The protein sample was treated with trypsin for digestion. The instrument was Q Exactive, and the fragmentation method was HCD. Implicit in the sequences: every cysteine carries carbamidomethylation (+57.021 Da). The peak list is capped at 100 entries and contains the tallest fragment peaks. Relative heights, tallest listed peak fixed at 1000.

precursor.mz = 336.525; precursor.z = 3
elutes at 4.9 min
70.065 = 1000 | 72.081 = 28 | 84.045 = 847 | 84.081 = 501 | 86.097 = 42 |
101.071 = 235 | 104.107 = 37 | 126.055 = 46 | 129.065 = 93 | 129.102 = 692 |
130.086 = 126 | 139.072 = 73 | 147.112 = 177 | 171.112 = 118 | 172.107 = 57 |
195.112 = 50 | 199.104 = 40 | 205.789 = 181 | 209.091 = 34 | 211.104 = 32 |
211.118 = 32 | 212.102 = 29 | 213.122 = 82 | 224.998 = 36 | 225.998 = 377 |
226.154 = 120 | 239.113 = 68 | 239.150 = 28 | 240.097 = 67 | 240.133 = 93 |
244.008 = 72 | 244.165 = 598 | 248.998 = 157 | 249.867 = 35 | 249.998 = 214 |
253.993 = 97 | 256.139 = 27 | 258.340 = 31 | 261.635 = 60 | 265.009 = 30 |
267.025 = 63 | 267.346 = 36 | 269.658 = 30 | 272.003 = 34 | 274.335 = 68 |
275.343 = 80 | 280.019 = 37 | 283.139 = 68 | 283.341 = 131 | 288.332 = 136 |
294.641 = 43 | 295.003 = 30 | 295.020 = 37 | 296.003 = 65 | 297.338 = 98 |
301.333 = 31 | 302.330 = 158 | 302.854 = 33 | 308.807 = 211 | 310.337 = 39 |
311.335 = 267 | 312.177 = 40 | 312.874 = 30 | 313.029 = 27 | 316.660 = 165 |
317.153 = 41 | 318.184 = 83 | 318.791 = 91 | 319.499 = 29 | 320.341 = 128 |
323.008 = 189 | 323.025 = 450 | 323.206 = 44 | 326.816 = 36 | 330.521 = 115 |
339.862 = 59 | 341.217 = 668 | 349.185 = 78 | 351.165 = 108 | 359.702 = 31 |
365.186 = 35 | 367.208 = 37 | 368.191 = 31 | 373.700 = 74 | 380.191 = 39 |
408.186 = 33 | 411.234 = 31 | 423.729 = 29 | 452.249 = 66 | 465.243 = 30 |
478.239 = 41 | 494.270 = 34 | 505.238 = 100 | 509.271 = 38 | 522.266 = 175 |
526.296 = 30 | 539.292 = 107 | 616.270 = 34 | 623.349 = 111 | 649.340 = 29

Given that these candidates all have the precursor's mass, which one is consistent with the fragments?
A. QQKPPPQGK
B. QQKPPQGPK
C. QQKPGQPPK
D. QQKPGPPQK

C

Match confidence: high
Fragment annotation:
y1: 147.11
y2: 244.17
y3: 341.22
y3^2: 171.11
y5: 526.30
y6: 623.35
y6^2: 312.18
b5: 539.29
y1-H2O: 129.10
y1-NH3: 130.09
y2-H2O: 226.15
y3-H2O: 323.21
y4-NH3: 452.25
y5-NH3: 509.27
b2-H2O: 239.11
b2-NH3: 240.10
b3-H2O: 367.21
b3-NH3: 368.19
b4-NH3: 465.24
b5-NH3: 522.27
b5-NH3^2: 261.64
b6-H2O: 649.34
b7-H2O^2: 373.70
a1: 101.07
parent-H2O^3: 330.52
PGQ internal: 283.14
PGQP internal: 380.19
QKPG internal: 411.23
imm(P): 70.07
imm(Q-NH3): 84.05
imm(K-NH3): 84.08